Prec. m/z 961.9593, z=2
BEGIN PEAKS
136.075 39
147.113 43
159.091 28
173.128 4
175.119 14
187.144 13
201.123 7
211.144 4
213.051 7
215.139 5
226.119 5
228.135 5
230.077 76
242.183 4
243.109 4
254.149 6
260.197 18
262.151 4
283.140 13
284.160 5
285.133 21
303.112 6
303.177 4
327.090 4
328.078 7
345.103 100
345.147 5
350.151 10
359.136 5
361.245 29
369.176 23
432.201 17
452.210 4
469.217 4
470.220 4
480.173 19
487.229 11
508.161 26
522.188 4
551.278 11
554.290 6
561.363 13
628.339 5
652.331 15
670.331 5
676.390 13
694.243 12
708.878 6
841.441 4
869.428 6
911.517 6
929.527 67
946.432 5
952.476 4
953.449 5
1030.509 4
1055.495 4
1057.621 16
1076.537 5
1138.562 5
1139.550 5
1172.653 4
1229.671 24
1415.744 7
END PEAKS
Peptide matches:
  NDDYWGDKPGVDTVTIK	0.99
Modified residues: none | Molecular formula: C85H127N21O30 | Monoisotopic mass: 1921.9058 Da | Precursor error: -0.9 ppm | Matched intensity: 75% | Neutral mass: 1921.904 Da
What each peak is: 136.075 [imm. Y] | 147.113 [y1] | 159.091 [imm. W] | 173.128 [TV-CO internal] | 187.144 [TI-CO internal] | 201.123 [TV internal] | 213.051 [b2-NH3] | 215.139 [TI internal] | 230.077 [b2] | 254.149 [PGV internal] | 260.197 [y2] | 327.090 [b3-H2O] | 328.078 [b3-NH3] | 345.103 [b3] | 350.151 [YW internal] | 359.136 [WGD internal] | 361.245 [y3] | 369.176 [PGVD internal] | 470.220 [PGVDT internal] | 480.173 [a4] | 487.229 [WGDK internal] | 508.161 [b4] | 561.363 [y5] | 676.390 [y6] | 694.243 [b5] | 911.517 [y9-H2O] | 929.527 [y9] | 953.449 [p-NH3++] | 1057.621 [y10] | 1172.653 [y11] | 1229.671 [y12] | 1415.744 [y13]

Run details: Experimental condition: organism: human gut metagenome; material: feces. The digestion used trypsin. Instrument = Q Exactive HF.